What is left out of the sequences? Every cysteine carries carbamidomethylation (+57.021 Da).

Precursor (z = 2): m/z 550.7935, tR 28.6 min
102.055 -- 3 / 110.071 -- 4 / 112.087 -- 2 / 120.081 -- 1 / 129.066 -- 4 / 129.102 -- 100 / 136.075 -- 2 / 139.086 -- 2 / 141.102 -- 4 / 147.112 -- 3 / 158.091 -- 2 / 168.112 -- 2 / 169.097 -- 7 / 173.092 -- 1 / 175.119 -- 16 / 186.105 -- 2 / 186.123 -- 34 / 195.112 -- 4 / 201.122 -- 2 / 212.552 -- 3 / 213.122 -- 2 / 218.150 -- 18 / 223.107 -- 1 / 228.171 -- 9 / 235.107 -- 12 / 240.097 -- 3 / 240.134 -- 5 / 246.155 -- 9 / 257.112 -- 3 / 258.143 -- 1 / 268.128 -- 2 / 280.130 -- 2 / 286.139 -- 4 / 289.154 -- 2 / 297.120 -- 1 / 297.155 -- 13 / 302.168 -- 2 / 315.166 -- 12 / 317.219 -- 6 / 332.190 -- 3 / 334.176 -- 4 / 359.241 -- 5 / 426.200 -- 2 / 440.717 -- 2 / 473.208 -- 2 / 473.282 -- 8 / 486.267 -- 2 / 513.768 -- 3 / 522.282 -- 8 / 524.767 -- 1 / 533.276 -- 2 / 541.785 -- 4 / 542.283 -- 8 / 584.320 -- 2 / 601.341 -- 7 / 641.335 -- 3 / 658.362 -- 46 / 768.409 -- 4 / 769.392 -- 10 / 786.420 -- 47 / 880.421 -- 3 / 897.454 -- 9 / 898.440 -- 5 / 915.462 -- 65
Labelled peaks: 102.055 (E immonium); 112.087 (R-NH3 immonium); 158.091 (y1-NH3); 168.112 (b2-H2O); 169.097 (b2-NH3); 175.119 (y1); 186.123 (b2); 240.134 (int. KE-H2O); 246.155 (y2); 258.143 (int. KE); 297.155 (b3-H2O); 315.166 (b3); 359.241 (y3); 426.200 (b4-NH3); 473.282 (y4); 513.768 (y9-NH3(2+)); 522.282 (y9(2+)); 541.785 (parent-H2O(2+)); 542.283 (parent-NH3(2+)); 584.320 (y5-NH3); 601.341 (y5); 641.335 (y6-NH3); 658.362 (y6); 769.392 (y7-NH3); 786.420 (y7); 897.454 (y8-H2O); 898.440 (y8-NH3); 915.462 (y8)
ID: GKEQGQNLAR
Probability: 99%
Modifications: none
Elemental formula: C44H77N17O16
Error: -0.9 ppm
Cleavages seen: 9 of 9
Observed mass: 1099.572 Da
Termini: one end was not made by the enzyme
Stretches of unproven order: none

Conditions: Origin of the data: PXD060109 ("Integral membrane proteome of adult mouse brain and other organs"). Sample: Mus musculus. The sample: genotype: wild type; material: spleen; extract: integral membrane fraction (carbonate-extracted); time: adult. Protease used: trypsin.